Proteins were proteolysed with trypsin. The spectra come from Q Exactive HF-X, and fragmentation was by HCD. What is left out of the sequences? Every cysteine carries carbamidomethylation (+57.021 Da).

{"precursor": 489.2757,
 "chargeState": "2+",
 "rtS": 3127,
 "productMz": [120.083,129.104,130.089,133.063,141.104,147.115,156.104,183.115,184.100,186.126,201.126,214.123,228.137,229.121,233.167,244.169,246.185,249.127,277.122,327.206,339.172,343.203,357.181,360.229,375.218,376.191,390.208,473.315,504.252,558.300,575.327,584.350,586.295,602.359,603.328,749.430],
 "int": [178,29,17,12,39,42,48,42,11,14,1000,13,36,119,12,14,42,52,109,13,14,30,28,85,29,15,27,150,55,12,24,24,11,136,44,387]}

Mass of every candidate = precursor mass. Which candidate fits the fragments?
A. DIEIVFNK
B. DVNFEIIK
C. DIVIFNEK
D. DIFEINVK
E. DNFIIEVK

The peptide is DIFEINVK (D). Matching the b and y ions to the spectrum gives 4 for A, 1 for B, 4 for C, 9 for D and 3 for E.

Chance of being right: 0.99
Ions assigned: immonium F = 120.083, y1-H2O = 129.104, y1-NH3 = 130.089, y1 = 147.115, internal NV-CO = 186.126, a2 = 201.126, internal NV = 214.123, internal IN = 228.137, b2 = 229.121, y2 = 246.185, internal FE-CO = 249.127, internal FE = 277.122, internal INV = 327.206, internal EIN-H2O = 339.172, y3-NH3 = 343.203, internal EIN = 357.181, y3 = 360.229, y6²⁺ = 375.218, b3 = 376.191, internal IFE = 390.208, y4 = 473.315, internal FEIN = 504.252, y5-H2O = 584.350, y5 = 602.359, y6 = 749.430